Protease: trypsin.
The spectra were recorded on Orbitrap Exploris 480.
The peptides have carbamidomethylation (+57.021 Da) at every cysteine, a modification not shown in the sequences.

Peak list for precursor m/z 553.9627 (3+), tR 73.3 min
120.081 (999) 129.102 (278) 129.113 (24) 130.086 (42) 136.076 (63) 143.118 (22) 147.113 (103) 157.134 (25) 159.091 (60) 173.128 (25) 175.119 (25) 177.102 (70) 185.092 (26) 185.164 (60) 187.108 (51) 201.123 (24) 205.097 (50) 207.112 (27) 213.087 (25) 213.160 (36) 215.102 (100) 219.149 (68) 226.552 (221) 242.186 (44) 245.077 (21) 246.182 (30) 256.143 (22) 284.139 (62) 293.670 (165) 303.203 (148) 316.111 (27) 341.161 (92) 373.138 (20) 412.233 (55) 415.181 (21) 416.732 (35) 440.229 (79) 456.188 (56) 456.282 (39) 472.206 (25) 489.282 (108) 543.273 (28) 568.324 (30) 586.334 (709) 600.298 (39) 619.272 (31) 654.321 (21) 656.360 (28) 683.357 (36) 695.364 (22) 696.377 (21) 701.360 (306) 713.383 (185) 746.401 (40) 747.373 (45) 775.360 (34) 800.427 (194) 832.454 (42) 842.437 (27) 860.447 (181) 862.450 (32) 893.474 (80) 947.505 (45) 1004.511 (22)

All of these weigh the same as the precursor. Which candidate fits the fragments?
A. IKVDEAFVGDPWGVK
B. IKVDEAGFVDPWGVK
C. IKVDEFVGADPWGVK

Option B. How many b and y ions does each candidate match? 11 for A, 15 for B and 9 for C.

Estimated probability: 99%
Fragment ions: 120.08 immonium F; 129.10 y1-H2O; 130.09 y1-NH3; 147.11 y1; 159.09 immonium W; 177.10 internal GF-CO; 185.09 internal DP-CO; 187.11 internal VD-CO; 205.10 internal GF; 213.09 internal DP; 215.10 internal VD; 242.19 b2; 245.08 internal DE; 246.18 y2; 256.14 internal PW-CO; 284.14 internal PW; 293.67 y5++; 303.20 y3; 316.11 internal DEA; 341.16 internal PWG; 415.18 internal VDEA; 440.23 internal PWGV; 456.19 internal DPWG; 456.28 b4; 489.28 y4; 586.33 y5; 656.36 b6; 683.36 y6-H2O; 695.36 b7-H2O; 701.36 y6; 713.38 b7; 800.43 y7; 832.45 a8; 842.44 b8-H2O; 860.45 b8; 947.51 y8; 1004.51 y9